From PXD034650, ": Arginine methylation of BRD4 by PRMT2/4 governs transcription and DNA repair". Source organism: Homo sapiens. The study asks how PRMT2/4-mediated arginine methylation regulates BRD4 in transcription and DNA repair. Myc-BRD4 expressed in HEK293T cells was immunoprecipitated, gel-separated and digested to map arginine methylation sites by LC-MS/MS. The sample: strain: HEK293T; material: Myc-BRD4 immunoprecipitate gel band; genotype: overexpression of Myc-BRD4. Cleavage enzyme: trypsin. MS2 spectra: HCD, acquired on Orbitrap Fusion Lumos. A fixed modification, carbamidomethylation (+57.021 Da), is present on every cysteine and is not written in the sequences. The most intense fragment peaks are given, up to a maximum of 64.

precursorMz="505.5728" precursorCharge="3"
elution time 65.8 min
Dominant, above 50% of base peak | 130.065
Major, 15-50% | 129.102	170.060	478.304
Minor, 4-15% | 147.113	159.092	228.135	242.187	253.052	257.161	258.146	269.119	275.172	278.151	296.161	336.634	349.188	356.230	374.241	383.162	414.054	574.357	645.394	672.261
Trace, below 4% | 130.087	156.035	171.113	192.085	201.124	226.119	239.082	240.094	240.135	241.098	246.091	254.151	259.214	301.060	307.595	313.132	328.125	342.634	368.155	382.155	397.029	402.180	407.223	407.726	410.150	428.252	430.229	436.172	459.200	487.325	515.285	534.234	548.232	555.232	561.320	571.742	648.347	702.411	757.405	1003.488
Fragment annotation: nothing assigned
Call: unassigned